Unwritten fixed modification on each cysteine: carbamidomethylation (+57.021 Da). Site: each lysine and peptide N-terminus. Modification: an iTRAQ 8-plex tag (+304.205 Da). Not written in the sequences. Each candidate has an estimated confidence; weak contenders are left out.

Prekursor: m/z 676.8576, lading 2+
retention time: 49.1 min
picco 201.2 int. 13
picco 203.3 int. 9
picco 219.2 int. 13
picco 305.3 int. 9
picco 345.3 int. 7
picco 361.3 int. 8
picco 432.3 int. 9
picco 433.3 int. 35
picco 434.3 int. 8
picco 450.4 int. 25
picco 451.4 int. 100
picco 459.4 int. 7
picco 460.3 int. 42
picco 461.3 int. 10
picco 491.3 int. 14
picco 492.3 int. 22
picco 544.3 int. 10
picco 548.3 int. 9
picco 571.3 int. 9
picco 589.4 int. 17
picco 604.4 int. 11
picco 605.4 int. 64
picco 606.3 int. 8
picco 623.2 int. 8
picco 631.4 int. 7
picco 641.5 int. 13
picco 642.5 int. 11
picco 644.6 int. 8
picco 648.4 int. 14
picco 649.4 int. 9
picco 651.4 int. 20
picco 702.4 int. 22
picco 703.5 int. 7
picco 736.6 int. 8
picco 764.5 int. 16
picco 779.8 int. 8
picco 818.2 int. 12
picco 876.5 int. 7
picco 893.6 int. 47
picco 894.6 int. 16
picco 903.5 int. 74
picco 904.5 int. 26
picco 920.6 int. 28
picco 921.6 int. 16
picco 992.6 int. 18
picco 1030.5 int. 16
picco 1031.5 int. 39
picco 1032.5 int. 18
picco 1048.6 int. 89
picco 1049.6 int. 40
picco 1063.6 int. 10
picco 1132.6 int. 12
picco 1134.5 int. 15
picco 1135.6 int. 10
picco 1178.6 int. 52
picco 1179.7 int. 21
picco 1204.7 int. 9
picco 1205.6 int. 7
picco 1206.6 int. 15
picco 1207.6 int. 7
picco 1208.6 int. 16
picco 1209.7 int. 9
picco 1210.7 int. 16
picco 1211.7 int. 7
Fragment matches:
ion	m/z
y3 +ADR	361.3
y4 +V	460.3
y5 +E	589.4
y6 +L	702.4
y7 +W[+31.9898]	920.6
b1 +Q	433.3
b2 +W[+31.9898]	651.4
b3 +L	764.5
b4 +E	893.6
b5 +V	992.6
b6 +A	1063.6
b7 +D	1178.6
y5-H2O	571.3
y7-NH3	903.5
b4-NH3	876.5
a3	736.6
b1 M+1	434.3
y4 M+1	461.3
y6 M+1	703.5
b4 M+1	894.6
y7-NH3 M+1	904.5
y7 M+1	921.6
b7 M+1	1179.7
Call: QW[+31.9898]LEVADR
Posterior probability: 90%
PTMs: dioxidation on W2
Calculated monoisotopic mass: 1351.7039 Da
Matched intensity: 41%
From protein: Protein-glucosylgalactosylhydroxylysine glucosidase (Pgghg, A6HXL9)
Protein positions: 465-472
Order not shown by the fragments: none

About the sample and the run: The sample comes from Rattus rattus. Experimental condition: material: INS-1E insulinoma cells; strain: INS-1E. Cleaved with trypsin. The instrument was LTQ Orbitrap Velos, and the fragmentation method was CID. MS2 resolution: low (0.5 m/z tolerance).